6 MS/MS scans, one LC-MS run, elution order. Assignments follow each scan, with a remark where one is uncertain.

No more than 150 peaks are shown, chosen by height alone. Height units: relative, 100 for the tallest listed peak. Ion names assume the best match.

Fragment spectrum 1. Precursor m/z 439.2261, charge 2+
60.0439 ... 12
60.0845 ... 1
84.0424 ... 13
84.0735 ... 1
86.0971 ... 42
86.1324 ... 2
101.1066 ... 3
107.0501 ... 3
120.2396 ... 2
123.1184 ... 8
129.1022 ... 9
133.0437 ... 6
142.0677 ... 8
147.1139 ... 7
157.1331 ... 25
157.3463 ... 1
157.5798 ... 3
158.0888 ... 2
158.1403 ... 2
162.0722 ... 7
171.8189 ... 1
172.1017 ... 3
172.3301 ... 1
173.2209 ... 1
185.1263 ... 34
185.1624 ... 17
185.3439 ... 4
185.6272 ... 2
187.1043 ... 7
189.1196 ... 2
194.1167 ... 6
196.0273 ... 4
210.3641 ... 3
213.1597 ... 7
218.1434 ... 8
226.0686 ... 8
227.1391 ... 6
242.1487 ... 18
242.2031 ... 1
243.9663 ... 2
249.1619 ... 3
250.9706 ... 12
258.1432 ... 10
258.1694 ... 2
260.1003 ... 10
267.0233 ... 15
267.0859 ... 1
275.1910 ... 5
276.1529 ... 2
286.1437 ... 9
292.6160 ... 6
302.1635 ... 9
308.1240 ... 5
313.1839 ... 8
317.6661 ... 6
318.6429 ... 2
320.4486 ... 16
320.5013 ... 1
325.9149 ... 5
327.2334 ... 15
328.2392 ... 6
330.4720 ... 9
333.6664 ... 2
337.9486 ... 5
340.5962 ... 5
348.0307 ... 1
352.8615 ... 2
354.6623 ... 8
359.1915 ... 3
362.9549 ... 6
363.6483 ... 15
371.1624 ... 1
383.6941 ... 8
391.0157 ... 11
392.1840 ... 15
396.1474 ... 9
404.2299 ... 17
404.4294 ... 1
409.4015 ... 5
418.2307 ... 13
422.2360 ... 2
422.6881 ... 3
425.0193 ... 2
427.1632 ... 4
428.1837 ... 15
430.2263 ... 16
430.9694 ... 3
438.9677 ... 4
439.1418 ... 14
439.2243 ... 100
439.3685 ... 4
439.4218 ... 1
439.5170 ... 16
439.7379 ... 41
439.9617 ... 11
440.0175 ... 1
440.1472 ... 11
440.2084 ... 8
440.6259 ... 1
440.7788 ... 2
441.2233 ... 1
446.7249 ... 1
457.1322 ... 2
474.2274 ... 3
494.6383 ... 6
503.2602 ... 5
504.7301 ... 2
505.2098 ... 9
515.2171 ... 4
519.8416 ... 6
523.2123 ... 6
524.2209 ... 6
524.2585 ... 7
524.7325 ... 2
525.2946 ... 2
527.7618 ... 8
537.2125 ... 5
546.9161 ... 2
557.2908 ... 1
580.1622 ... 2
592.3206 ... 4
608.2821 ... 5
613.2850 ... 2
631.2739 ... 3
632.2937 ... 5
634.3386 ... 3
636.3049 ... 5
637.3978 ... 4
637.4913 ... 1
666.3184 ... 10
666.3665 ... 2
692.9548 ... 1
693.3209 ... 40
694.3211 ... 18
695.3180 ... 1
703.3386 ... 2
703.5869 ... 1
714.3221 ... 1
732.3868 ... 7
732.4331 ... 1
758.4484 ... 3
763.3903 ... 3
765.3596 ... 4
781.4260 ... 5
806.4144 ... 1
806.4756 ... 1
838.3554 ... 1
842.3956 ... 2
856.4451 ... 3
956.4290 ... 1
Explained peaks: 86.0971 is L/I immonium | 101.1066 is K immonium | 129.1022 is y1-H2O | 133.0437 is C(cam) immonium | 147.1139 is y1 | 157.1331 is a2 | 185.1263 is b2 | 242.1487 is b3 | 430.2263 is p-H2O++ | 439.2243 is p++ | 505.2098 is y4-H2O | 523.2123 is y4 | 636.3049 is y5 | 693.3209 is y6 | 694.3211 is y6 M+1 | 695.3180 is y6 M+2 | 714.3221 is b7-NH3 | 806.4144 is y7
Candidate: ALGIN[Deamidated]TC[Carbamidomethyl]K 90%

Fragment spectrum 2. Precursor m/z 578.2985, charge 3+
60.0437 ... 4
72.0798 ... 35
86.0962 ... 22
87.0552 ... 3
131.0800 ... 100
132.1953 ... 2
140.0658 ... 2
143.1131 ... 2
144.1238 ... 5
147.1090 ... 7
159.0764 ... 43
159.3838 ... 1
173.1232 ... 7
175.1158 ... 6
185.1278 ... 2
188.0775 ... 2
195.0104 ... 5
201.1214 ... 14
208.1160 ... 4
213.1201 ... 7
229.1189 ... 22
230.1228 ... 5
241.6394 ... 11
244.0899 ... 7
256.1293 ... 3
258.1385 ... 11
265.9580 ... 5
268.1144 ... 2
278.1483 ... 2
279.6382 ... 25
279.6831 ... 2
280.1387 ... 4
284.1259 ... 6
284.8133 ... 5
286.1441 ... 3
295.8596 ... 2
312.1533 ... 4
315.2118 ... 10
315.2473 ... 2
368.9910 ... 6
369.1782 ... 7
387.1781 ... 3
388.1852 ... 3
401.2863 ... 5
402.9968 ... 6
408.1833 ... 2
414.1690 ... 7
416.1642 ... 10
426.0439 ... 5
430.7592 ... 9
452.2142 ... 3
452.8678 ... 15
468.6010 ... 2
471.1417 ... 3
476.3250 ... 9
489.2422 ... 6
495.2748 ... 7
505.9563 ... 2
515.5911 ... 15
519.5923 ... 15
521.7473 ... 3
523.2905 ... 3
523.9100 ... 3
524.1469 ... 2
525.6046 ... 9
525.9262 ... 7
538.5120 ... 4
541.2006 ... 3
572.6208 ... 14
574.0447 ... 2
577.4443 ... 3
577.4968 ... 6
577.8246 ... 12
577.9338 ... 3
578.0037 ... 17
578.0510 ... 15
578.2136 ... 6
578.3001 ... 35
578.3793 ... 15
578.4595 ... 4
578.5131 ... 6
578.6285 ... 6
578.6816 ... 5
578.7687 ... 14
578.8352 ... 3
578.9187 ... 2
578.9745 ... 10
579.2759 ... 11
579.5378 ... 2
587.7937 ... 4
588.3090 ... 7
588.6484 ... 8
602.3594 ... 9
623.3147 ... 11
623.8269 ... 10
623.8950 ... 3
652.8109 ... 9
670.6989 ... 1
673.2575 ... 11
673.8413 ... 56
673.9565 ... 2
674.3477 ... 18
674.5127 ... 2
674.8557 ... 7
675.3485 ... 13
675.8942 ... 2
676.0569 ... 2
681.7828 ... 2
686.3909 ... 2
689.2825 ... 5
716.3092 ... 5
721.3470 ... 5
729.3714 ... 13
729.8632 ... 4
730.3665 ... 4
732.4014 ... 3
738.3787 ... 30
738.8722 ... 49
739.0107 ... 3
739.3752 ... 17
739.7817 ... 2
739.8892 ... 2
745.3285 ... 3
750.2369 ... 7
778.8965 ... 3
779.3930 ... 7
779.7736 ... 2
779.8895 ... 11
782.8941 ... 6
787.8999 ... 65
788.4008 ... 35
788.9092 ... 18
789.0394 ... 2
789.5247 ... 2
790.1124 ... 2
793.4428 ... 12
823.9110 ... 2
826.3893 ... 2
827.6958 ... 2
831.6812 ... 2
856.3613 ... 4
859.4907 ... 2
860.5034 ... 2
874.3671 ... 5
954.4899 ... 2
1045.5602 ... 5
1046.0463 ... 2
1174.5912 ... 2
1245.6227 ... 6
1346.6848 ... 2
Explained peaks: 60.0437 is a1 | 72.0798 is V immonium | 86.0962 is L/I immonium | 87.0552 is N immonium | 131.0800 is a2 | 159.0764 is b2 | 175.1158 is y1 | 201.1214 is internal VE-CO | 229.1189 is internal VE | 230.1228 is internal VE M+1 | 258.1385 is b3 | 369.1782 is b4-H2O | 387.1781 is b4 | 401.2863 is y3 | 523.2905 is y9++ | 525.6046 is y14+++ | 572.6208 is p-NH3+++ | 587.7937 is y10++ | 602.3594 is y5 | 623.3147 is y11++ | 673.8413 is y12++ | 674.3477 is y12++ M+1 | 674.8557 is y12++ M+2 | 729.3714 is y13-H2O++ | 729.8632 is y13-NH3++ | 730.3665 is y13-NH3++ M+1 | 738.3787 is y13++ | 745.3285 is b8 | 778.8965 is y14-H2O++ | 779.3930 is y14-NH3++ | 779.8895 is b15++ | 787.8999 is y14++ | 788.4008 is y14++ M+1 | 788.9092 is y14++ M+2 | 856.3613 is b9-H2O | 859.4907 is y7 | 874.3671 is b9 | 1045.5602 is y9 | 1174.5912 is y10 | 1245.6227 is y11 | 1346.6848 is y12
Candidate: SAVETAEGEKQ[Deamidated]SNIIR 95%

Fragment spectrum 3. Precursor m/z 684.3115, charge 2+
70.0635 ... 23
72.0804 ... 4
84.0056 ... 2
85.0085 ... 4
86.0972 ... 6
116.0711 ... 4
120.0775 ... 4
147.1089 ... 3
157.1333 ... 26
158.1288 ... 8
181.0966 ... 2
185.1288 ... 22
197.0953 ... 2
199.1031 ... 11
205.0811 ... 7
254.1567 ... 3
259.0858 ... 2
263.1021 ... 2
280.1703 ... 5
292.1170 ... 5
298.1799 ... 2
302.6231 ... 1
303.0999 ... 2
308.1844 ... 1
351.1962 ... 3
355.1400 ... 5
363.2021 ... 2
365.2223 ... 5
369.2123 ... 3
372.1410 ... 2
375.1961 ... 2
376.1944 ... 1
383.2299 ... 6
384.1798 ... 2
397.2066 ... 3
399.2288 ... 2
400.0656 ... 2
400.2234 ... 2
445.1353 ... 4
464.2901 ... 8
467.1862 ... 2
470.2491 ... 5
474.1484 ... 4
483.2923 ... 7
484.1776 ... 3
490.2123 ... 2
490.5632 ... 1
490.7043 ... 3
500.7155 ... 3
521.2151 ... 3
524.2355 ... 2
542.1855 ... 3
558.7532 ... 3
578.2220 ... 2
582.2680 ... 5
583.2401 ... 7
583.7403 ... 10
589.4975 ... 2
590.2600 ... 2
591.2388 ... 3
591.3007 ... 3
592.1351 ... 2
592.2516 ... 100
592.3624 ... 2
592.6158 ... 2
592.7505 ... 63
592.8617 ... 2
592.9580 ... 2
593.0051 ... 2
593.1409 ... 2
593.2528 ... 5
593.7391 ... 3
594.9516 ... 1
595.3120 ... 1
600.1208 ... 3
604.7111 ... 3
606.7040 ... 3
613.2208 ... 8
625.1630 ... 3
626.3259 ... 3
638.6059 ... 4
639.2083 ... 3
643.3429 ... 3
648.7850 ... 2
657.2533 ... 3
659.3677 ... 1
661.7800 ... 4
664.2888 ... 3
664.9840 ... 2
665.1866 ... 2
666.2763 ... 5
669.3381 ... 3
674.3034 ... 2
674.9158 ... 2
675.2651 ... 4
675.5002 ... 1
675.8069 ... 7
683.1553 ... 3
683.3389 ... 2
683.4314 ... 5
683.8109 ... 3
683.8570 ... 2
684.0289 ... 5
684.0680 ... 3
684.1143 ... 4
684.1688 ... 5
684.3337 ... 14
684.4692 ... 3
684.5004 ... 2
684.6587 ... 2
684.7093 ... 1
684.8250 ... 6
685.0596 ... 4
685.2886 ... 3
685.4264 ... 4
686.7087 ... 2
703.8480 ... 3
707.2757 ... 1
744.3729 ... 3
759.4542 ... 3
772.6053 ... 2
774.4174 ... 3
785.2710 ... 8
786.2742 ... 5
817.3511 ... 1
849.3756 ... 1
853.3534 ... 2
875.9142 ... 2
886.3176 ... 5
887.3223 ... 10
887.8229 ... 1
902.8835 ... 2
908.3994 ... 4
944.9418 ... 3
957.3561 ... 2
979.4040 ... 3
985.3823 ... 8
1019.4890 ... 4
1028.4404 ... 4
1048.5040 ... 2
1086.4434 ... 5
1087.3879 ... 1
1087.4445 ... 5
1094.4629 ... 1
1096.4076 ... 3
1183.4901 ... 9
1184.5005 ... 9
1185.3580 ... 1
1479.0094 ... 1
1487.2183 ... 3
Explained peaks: none
Candidate: unknown

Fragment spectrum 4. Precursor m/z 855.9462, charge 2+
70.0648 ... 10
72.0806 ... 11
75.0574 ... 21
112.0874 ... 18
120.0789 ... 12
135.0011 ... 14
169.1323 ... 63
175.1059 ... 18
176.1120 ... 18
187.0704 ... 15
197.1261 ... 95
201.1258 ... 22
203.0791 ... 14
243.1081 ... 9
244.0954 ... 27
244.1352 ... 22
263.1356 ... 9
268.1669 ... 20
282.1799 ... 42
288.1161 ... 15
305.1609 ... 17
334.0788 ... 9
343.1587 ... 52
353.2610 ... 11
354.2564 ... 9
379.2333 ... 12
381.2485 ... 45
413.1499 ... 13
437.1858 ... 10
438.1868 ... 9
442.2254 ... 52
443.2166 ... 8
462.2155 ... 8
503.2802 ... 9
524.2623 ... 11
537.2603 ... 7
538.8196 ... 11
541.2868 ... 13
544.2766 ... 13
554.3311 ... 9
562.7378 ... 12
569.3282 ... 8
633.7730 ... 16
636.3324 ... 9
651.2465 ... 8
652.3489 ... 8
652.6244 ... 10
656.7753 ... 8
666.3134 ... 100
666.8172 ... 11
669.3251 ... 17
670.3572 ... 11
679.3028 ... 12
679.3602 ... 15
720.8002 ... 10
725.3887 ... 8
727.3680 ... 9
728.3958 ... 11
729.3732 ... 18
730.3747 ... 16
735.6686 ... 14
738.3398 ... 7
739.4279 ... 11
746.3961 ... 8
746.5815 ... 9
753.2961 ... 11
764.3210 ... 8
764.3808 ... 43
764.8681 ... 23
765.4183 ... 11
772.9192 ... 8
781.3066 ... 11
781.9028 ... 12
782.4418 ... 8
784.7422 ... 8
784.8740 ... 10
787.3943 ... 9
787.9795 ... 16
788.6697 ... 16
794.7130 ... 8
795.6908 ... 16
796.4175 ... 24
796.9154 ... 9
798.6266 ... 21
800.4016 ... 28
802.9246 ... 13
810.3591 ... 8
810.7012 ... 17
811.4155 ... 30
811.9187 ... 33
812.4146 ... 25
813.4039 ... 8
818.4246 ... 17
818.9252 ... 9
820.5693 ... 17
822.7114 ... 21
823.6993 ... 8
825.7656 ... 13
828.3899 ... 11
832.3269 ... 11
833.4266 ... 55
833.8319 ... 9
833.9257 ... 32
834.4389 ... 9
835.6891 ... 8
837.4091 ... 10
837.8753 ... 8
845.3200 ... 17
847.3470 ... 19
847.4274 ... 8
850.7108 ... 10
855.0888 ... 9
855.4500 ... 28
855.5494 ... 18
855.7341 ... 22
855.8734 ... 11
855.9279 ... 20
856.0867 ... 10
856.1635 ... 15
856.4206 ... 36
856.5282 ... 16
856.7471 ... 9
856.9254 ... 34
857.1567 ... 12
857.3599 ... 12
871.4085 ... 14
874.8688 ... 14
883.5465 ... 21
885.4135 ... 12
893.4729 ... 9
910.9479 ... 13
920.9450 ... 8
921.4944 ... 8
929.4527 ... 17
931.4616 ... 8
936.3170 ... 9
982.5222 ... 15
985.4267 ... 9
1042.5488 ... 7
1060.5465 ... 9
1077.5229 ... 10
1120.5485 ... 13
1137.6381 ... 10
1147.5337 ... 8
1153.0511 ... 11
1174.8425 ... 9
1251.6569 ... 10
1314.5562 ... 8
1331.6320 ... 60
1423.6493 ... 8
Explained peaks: 70.0648 is P immonium | 72.0806 is V immonium | 175.1059 is y2 | 244.0954 is b2 | 343.1587 is b3 | 442.2254 is b4 | 462.2155 is y5 | 524.2623 is b5-NH3 | 541.2868 is b5 | 729.3732 is y8 | 730.3747 is y8 M+1 | 765.4183 is b7-NH3 | 782.4418 is b7 | 800.4016 is y9 | 847.4274 is p-NH3++ | 893.4729 is b8-H2O | 929.4527 is y10 | 982.5222 is b9 | 1042.5488 is y11 | 1251.6569 is y13-H2O
Candidate: DQVVVQIEAPGLEGTVG 85%

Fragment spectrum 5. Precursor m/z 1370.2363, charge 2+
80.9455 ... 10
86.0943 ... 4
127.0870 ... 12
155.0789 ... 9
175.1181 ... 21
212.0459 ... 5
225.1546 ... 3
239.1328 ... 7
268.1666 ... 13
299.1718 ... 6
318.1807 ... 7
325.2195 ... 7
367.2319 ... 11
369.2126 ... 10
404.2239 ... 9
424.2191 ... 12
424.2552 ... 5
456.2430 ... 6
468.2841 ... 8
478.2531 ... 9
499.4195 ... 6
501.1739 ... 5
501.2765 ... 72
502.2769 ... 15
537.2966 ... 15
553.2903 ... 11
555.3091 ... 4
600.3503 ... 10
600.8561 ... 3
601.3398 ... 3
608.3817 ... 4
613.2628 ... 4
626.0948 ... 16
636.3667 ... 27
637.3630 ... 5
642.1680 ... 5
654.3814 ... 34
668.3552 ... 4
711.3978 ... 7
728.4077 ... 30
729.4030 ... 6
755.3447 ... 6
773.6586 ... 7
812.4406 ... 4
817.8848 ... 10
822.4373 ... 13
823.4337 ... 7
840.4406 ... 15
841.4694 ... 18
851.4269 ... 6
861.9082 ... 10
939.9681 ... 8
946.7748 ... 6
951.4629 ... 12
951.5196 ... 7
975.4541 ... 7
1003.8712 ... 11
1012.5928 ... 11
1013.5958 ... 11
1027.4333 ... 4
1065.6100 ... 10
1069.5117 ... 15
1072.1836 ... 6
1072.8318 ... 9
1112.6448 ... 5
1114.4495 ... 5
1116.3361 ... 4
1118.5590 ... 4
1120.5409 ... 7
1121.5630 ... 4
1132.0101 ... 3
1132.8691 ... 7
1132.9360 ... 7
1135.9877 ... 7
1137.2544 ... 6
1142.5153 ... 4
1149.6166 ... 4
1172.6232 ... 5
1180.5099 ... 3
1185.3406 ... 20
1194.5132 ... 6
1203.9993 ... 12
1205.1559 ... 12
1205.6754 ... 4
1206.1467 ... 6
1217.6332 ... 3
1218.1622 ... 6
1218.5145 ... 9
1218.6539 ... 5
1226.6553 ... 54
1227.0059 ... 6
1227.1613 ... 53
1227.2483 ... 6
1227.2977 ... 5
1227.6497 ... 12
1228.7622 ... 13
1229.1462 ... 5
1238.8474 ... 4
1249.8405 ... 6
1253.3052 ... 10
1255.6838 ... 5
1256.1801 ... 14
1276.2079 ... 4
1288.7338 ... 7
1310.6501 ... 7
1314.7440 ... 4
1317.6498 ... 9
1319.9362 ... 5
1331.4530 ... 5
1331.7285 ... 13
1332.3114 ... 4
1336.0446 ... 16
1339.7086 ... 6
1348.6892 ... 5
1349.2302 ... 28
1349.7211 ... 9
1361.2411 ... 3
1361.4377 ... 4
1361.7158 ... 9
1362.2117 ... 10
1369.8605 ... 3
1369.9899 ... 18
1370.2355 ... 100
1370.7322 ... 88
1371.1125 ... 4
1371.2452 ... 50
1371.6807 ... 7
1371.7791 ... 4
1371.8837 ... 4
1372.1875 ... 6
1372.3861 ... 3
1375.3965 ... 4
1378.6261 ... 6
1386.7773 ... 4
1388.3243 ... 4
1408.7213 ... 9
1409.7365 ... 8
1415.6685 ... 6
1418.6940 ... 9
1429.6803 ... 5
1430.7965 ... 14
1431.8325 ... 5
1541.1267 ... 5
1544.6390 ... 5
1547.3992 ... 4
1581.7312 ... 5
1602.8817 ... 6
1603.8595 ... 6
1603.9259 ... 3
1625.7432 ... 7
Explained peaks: 86.0943 is L/I immonium | 175.1181 is y1 | 268.1666 is internal PGI | 367.2319 is internal VPGI | 404.2239 is y4 | 424.2191 is b5-H2O | 424.2552 is internal PGIVG | 501.2765 is y5 | 502.2769 is y5 M+1 | 537.2966 is b6-H2O | 555.3091 is b6 | 600.3503 is y6 | 636.3667 is b7-H2O | 654.3814 is b7 | 711.3978 is b8 | 728.4077 is y7 | 822.4373 is b9-H2O | 823.4337 is b9-H2O M+1 | 840.4406 is b9 | 841.4694 is y8 | 1012.5928 is y9 | 1013.5958 is y9 M+1 | 1149.6166 is y22++ | 1217.6332 is y24-H2O++ | 1218.1622 is y24-NH3++ | 1218.6539 is y24-NH3++ M+1 | 1226.6553 is y24++ | 1227.1613 is y24++ M+1 | 1276.2079 is y25++ | 1331.7285 is y12 | 1361.2411 is p-H2O++ | 1361.7158 is p-NH3++ | 1362.2117 is p-NH3++ M+1 | 1370.2355 is p++ | 1370.7322 is p++ M+1 | 1371.2452 is p++ M+2 | 1408.7213 is b15 | 1409.7365 is b15 M+1 | 1430.7965 is y13 | 1602.8817 is y15
Candidate: TSVPGIVGEPAETAVGYVK[Carbamyl]IQVPASAR 90%

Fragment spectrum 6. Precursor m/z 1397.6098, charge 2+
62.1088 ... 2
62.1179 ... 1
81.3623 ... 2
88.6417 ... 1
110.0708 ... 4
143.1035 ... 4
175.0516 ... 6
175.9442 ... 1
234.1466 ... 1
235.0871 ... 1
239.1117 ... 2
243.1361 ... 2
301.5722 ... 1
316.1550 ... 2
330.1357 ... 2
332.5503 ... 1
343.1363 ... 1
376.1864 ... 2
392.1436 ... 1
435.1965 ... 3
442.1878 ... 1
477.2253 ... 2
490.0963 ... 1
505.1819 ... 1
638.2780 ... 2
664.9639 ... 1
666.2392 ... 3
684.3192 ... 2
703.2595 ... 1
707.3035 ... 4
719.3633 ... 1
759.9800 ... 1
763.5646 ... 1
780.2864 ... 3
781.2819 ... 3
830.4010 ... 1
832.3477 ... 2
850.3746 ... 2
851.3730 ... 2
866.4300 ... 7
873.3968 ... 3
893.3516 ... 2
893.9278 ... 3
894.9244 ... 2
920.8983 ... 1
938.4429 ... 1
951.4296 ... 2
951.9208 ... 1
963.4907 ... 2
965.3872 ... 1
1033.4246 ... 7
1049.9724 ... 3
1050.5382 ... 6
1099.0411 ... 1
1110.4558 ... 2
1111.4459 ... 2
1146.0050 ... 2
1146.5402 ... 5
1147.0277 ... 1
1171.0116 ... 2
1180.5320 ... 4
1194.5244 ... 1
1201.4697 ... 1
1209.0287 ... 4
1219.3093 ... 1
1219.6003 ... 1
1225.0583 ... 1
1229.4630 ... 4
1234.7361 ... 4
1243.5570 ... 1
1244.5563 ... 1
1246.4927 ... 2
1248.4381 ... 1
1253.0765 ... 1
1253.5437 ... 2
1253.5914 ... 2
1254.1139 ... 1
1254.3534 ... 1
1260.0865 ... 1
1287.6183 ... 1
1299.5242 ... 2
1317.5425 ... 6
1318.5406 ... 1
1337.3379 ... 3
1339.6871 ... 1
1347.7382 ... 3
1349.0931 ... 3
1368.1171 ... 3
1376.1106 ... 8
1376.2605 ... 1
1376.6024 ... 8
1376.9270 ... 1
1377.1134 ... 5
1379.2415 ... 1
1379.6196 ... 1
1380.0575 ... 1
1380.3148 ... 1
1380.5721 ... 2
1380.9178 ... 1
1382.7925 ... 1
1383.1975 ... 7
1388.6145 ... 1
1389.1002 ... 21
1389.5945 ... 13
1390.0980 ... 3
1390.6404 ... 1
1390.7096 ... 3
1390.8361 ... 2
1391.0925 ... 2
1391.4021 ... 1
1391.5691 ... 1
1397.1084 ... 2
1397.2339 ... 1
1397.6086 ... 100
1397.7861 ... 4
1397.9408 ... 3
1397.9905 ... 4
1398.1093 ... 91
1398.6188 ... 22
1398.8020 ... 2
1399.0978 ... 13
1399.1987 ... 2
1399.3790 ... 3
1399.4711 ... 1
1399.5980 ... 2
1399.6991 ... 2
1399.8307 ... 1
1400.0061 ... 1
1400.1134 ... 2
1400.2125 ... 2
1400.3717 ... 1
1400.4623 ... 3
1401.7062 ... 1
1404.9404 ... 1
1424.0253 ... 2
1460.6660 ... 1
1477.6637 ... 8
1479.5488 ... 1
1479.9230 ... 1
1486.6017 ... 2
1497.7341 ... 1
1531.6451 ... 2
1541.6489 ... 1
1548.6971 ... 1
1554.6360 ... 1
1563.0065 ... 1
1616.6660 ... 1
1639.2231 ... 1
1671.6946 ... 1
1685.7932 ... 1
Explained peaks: 110.0708 is H immonium | 175.0516 is b1 | 234.1466 is y2 | 376.1864 is internal FID | 392.1436 is internal DEF | 477.2253 is y4 | 719.3633 is y6 | 780.2864 is b6 | 866.4300 is y7 | 893.9278 is y17++ | 951.4296 is y18++ | 1146.0050 is y21++ | 1180.5320 is y11 | 1194.5244 is y22-H2O++ | 1246.4927 is b10 | 1253.0765 is y23++ | 1299.5242 is b11-H2O | 1317.5425 is b11 | 1318.5406 is b11 M+1 | 1388.6145 is p-H2O++ | 1389.1002 is p-NH3++ | 1389.5945 is p-NH3++ M+1 | 1390.0980 is p-NH3++ M+2 | 1397.6086 is p++ | 1460.6660 is y14-NH3 | 1477.6637 is y14 | 1548.6971 is y15 | 1671.6946 is b15 | 1685.7932 is y16
Candidate: [Carbamyl]-MDVDEFIDTHAPAEGGEAFELENSK 80%

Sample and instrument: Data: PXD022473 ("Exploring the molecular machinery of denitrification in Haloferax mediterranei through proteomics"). The sample analysed here came from Haloferax mediterranei ATCC 33500. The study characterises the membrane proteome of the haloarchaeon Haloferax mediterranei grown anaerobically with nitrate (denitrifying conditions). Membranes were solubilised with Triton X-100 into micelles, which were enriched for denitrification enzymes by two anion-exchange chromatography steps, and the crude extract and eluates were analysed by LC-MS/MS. Proteolysis: trypsin. Peptide fragmentation: CID.